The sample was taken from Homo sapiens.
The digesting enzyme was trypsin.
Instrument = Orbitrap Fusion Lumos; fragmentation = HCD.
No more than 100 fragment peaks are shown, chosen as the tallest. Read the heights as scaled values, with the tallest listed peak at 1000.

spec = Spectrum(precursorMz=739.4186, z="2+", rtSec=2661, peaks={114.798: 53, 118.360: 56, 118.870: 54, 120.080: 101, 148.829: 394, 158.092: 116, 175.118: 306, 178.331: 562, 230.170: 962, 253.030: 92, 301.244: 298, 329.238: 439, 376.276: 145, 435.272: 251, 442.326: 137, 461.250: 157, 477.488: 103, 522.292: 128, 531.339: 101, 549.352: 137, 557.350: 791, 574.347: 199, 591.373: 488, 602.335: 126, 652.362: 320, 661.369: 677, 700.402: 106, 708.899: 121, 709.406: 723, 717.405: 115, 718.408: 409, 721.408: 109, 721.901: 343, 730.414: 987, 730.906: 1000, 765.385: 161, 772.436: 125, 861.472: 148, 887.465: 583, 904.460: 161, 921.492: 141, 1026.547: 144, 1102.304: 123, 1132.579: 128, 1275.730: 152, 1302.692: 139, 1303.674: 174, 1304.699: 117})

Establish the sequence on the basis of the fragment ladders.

The precursor appears at m/z 739.4186 with charge 2+; its neutral mass is 1476.823 Da.

From a start of water plus a proton (19.018), the y ions read from the C-terminal end:
y1 175.118: +156.100 = R
y3 435.272: +260.154 = possibly F + L/I (order not shown)
y4 591.373: +156.101 = R
y? 921.492: +330.119 = residues not identified by this step
MH+ exceeds the last y ion by 556.34, corresponding to residues not identified by this step

Take a proton (1.007) as the start and read the b series from the N-terminus:
b1 329.238: +328.231 = V with the terminal +229.16
b2 442.326: +113.088 = L/I
b3 557.350: +115.024 = D
b5 772.436: +215.086 = possibly N + T, or Q + S (order not shown)
b6 887.465: +115.029 = D

Reading, N- to C-terminus: (tmt)-VLD(215.086 Da)DR(260.154 Da)R (unresolved stretches are given as masses). L = Leu or Ile.

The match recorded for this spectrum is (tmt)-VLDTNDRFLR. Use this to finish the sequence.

Gap 215.086 -> TN (215.091)
Gap 260.154 -> FL (260.152)
Peptide mass: 1476.825 Da (calculated).

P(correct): 99%
Assigned peaks:
| m/z | ion |
|---|---|
| 175.118 | y1 |
| 435.272 | y3 |
| 591.373 | y4 |
| 921.492 | y7 |
| 461.250 | y7^2 |
| 329.238 | b1 |
| 442.326 | b2 |
| 557.350 | b3 |
| 772.436 | b5 |
| 887.465 | b6 |
| 522.292 | b7^2 |
| 652.362 | b9^2 |
| 158.092 | y1-NH3 |
| 574.347 | y4-NH3 |
| 904.460 | y7-NH3 |
| 1132.579 | y9-NH3 |
| 1026.547 | b7-NH3 |
| 301.244 | a1 |
| 730.414 | precursor-H2O^2 |
| 730.906 | precursor-NH3^2 |
| 120.080 | immonium F |
| 230.170 | whole tag |